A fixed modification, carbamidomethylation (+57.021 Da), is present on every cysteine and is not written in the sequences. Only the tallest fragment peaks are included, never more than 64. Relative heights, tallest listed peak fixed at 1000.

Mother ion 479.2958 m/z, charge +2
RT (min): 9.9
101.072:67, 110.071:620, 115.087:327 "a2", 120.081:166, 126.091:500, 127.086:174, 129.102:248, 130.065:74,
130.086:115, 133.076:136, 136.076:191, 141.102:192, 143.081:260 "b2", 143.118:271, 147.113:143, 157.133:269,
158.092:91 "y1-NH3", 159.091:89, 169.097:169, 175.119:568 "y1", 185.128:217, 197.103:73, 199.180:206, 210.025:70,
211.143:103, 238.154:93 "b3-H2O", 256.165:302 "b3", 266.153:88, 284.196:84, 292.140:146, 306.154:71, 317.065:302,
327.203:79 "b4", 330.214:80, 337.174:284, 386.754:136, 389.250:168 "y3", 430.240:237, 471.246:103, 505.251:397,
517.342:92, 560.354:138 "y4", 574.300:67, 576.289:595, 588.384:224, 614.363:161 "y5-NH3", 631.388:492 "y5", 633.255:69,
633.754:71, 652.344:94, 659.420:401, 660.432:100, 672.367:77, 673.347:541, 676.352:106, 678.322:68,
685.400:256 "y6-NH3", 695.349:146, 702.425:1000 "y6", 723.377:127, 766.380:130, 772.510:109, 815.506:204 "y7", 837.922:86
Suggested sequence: AAIAAK(+43.01)TLR [90%]
Chemical formula: C41H76N14O12; Theoretical neutral mass: 956.5767 Da; Precursor error: +0.3 ppm; Share of listed intensity explained: 31%; Protein: Aminotransferase (aspC, Q9L0L5); Protein positions: 84-92; Residues the ladder does not order: T7-L8

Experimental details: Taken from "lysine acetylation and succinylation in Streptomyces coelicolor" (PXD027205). Sampled organism(s): Streptomyces coelicolor. Recorded for this sample: strain: M145; material: mycelium cells; medium: TSB with 50 mM glucose; time: log phase, 2 days. Enzyme: trypsin. Note that the data were acquired on Q Exactive HF-X with HCD fragmentation.